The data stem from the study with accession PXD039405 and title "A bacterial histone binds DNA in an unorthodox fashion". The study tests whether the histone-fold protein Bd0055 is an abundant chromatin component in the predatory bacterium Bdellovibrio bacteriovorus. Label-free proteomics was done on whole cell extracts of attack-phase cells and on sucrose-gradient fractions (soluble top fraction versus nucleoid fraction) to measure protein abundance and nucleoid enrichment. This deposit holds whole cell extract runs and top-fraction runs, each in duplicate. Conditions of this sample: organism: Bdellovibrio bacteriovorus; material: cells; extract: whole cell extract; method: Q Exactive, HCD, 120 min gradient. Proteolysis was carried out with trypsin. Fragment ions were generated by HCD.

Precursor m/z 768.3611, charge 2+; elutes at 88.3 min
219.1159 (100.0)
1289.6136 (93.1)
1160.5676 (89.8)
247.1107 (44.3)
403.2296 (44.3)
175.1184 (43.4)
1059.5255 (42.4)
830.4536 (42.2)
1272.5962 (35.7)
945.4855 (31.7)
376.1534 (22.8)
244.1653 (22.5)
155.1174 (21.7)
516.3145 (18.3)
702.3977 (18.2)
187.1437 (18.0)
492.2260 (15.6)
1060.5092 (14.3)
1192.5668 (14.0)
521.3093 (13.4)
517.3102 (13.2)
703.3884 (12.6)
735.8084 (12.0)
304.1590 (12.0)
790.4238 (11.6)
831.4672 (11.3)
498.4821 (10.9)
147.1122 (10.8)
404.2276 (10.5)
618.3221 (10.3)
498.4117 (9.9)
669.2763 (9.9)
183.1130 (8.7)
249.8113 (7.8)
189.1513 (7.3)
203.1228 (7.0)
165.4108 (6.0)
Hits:
1. M[+15.9949]VETNDQWIVER 0.99
Mods: oxidation on M1
Chemical formula: C65H102N18O23S
Explained intensity: 71%
Cleavages seen: 10 of 11
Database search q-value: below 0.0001
Protein: Beta-ketoacyl-[acyl-carrier-protein] synthase III (fabH, A0A150WE27)
Protein positions: 29-40
Observed mass: 1534.708 Da
Interpreted peaks:
175.1184	y1
183.1130	b2-64
219.1159	a2
247.1107	b2
304.1590	y2
376.1534	b3
403.2296	y3
516.3145	y4
702.3977	y5
830.4536	y6
945.4855	y7
1059.5255	y8
1160.5676	y9
1272.5962	y10-17
1289.6136	y10